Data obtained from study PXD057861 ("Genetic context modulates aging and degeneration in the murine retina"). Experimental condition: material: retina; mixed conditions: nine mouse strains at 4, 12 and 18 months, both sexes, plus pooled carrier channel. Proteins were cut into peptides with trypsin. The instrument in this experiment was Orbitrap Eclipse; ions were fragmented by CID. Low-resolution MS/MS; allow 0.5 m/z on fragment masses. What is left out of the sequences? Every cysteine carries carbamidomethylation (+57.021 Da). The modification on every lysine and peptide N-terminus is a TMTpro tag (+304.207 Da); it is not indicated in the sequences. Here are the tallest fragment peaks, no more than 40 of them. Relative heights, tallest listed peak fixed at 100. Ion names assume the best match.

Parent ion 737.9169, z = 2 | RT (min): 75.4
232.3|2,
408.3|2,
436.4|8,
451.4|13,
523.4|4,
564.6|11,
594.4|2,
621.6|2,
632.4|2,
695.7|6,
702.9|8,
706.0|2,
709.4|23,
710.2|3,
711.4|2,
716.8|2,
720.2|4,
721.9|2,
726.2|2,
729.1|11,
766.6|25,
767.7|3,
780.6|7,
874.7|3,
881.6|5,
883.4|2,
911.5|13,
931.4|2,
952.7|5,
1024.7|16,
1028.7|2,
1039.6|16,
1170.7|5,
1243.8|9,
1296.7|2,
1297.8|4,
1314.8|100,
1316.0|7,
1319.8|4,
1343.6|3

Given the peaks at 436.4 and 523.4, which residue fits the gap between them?
That is a gap of 87.0, so it matches serine (S) (residue mass 87.0).

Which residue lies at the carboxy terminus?
Lysine, i.e. K.

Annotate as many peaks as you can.
451.4 -> y1, 564.6 -> y2, 695.7 -> y3, 766.6 -> y4, 881.6 -> y5, 952.7 -> y6, 1039.6 -> y7, 436.4 -> b1, 523.4 -> b2, 594.4 -> b3, 709.4 -> b4, 780.6 -> b5, 911.5 -> b6, 1024.7 -> b7, 408.3 -> a1, 729.1 -> prec-H2O²⁺, 767.7 -> y4+i

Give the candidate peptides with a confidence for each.
MSADAMLK
Estimated probability: 99%

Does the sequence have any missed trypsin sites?
Count: 0.

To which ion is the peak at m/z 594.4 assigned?
The identity of the m/z 594.4 peak is b3: the first 3 residues (MSA), charge 1+.

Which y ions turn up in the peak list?
y1, y2, y3, y4, y5, y6 and y7.